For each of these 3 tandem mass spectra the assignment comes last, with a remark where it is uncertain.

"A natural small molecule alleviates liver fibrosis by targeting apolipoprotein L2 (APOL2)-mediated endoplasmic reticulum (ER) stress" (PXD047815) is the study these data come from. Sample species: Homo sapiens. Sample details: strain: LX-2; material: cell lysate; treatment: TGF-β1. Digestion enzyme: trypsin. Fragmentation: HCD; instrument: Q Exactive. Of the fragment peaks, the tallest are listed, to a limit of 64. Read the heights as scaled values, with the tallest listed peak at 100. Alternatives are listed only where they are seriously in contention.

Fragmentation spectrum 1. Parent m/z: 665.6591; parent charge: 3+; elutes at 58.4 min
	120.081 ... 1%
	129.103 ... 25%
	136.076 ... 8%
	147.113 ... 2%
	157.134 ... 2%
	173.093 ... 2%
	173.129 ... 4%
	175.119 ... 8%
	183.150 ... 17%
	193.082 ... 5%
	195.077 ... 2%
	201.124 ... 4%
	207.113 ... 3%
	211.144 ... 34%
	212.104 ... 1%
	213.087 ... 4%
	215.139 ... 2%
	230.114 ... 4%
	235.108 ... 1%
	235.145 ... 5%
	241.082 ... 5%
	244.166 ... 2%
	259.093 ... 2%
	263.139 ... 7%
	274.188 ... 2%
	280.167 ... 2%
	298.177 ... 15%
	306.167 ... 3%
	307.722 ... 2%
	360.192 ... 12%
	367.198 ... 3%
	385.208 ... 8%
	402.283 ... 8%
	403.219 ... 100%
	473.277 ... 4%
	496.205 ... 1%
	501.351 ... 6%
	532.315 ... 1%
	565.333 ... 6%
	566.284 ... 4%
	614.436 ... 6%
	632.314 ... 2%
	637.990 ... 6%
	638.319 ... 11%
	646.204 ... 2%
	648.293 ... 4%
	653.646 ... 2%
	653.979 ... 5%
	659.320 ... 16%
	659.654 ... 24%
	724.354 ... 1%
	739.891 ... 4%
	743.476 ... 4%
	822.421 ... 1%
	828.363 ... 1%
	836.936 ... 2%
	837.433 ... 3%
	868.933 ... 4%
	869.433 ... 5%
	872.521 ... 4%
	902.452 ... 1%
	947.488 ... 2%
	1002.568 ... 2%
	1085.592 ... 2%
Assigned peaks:
175.119,y1
230.114,a2
241.082,b2-NH3
274.188,y2
307.722,y5^2+
402.283,y3
501.351,y4
565.333,y9^2+
614.436,y5
646.204,b5-NH3
659.320,prec-H2O^3+
659.654,prec-NH3^3+
739.891,y12^2+
743.476,y6
836.936,y14-CH4SO^2+
837.433,y14-CH4SO^2+ 13C
868.933,y14^2+
869.433,y14^2+ 13C
872.521,y7
Ranked matches: {"QEEEM(ox)MAKEEELVKVR via the M+1 peak": 0.90, "QEEEMM(ox)AKEEELVKVR via the M+1 peak": 0.05}
Chemical formula: C82H140N22O31S2
Protein match: Myosin-9 (MYH9, P35579)
Position in protein: 843-858

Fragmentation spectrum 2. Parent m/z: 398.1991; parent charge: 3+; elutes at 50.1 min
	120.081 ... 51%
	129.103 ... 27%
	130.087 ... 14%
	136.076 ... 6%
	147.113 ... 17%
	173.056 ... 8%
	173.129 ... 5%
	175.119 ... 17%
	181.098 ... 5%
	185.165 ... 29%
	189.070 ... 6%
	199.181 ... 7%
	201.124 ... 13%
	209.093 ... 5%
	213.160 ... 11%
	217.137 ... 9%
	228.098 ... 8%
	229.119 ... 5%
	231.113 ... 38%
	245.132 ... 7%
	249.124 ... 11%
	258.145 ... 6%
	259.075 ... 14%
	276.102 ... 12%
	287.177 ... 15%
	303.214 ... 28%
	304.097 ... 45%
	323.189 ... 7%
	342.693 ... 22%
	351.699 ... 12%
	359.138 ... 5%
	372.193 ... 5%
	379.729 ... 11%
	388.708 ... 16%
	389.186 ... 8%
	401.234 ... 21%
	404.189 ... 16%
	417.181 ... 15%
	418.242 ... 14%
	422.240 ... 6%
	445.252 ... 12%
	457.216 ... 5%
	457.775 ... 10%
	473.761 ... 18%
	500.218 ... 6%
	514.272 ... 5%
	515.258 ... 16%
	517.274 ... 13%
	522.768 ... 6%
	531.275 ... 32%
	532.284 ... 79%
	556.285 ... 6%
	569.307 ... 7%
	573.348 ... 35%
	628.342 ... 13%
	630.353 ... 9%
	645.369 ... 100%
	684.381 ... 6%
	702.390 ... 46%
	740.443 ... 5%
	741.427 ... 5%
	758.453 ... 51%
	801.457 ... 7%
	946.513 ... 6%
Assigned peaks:
130.087,y1-NH3
147.113,y1
323.189,y5^2+
342.693,y6-H2O^2+
351.699,y6^2+
515.258,y11-H2O^2+
628.342,y5-NH3
645.369,y5
684.381,y6-H2O
702.390,y6
Ranked matches: {"SGGSGGSGGERRK via the M+1 peak": 0.30, "other": 0.70}

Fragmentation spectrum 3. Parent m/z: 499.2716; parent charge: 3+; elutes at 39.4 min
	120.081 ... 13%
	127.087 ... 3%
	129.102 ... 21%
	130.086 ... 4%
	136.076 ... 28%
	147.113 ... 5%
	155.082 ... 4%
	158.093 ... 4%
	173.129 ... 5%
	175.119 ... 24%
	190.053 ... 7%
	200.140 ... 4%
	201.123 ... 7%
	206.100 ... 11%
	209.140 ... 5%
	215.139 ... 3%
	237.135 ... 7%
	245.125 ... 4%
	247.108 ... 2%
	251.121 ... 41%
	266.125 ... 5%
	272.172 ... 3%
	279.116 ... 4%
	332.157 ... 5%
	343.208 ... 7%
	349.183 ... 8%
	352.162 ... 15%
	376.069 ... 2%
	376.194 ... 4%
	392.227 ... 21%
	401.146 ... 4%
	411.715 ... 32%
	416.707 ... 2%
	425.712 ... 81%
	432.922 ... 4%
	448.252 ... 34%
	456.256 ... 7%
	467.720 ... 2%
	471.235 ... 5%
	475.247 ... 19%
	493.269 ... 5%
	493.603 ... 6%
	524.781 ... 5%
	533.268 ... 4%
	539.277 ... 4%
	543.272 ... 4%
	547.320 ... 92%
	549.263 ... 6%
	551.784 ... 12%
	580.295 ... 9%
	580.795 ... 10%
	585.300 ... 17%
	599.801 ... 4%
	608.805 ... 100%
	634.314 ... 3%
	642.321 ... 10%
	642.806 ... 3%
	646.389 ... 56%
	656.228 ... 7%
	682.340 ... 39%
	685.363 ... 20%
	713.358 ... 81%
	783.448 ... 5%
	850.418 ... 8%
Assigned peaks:
127.087,b2-NH3^2+
158.093,y1-NH3
175.119,y1
209.140,internal HV-CO
237.135,internal HV
245.125,y2-NH3
266.125,internal GAH
332.157,y3-NH3
349.183,y3
392.227,y7^2+
416.707,b8-H2O^2+
425.712,b8^2+
448.252,y4
456.256,y9^2+
475.247,b9^2+
493.269,prec-H2O^3+
493.603,prec-H2O^3+ 13C
524.781,b10^2+
547.320,y5
585.300,b5
642.321,b6
646.389,y6
685.363,a7
713.358,b7
783.448,y7
850.418,b8
Ranked matches: {"RLAQ(deam)DGAHVVVSSR": 0.95}
Chemical formula: C62H106N22O21
Precursor mass error: +1.8 ppm
Protein match: Dehydrogenase/reductase SDR family member 4 (DHRS4, Q9BTZ2)
Position in protein: 51-64